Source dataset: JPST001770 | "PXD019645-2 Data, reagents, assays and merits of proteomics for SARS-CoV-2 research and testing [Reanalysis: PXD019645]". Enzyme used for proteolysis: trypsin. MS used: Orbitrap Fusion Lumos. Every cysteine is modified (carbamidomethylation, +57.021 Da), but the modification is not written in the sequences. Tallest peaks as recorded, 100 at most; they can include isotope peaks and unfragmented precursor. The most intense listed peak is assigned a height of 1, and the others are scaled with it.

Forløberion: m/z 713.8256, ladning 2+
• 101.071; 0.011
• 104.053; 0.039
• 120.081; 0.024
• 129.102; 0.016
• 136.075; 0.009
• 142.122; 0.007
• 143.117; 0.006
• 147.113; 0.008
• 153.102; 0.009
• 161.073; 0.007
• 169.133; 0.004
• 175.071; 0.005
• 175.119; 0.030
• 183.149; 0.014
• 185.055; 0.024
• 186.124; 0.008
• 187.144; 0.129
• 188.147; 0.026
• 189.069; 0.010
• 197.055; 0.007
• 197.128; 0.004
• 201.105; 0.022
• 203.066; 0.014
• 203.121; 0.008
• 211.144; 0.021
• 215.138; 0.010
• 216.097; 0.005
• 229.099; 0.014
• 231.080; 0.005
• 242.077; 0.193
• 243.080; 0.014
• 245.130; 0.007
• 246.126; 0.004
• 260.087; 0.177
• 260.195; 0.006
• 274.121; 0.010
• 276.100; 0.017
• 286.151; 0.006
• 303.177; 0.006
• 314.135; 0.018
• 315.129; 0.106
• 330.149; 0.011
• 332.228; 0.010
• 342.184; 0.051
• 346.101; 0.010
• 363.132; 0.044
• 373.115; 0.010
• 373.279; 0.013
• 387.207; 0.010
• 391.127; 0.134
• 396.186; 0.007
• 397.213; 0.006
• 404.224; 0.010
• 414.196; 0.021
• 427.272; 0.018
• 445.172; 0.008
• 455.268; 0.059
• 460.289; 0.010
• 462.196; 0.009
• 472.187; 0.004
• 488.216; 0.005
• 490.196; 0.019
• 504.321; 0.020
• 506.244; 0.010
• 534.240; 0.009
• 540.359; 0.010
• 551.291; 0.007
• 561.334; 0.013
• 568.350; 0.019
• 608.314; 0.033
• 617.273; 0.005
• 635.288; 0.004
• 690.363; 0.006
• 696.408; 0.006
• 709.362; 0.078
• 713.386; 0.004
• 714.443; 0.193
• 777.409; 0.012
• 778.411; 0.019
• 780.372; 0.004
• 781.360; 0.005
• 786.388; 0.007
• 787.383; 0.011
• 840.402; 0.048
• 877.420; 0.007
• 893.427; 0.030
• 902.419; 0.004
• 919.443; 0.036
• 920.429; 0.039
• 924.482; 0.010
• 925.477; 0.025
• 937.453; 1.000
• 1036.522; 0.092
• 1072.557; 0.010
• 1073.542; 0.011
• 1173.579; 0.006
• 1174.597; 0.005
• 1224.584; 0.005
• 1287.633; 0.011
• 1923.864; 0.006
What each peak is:
175.119: y1
303.177: y2
404.224: y3
551.291: y4
608.314: y5
709.362: y6
840.402: y7
937.453: y8
1036.522: y9
1224.584: y11
203.066: b2
260.087: b3
391.127: b4
490.196: b5
286.151: y2-NH3
919.443: y8-H2O
920.429: y8-NH3
185.055: b2-H2O
242.077: b3-H2O
373.115: b4-H2O
472.187: b5-H2O
175.071: a2
363.132: a4
161.073: GM-CO internal
169.133: VP-CO internal
189.069: GM internal
197.128: VP internal
201.105: PM-CO internal
229.099: PM internal
276.100: SGM internal
330.149: PMT internal
534.240: PMTGF internal
635.288: PMTGFT internal
101.071: imm. Q
104.053: imm. M
120.081: imm. F
243.080: b3-H2O iso1
Peptide: DSGMVPMTGFTQR 99%
Mods: none
Formula: C59H95N17O20S2
Theoretical neutral mass: 1425.6381 Da
Mass error: -1.0 ppm
Share of listed intensity explained: 66%
Backbone bonds with an ion: 11 of 12
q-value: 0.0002
Observed mass: 1425.637 Da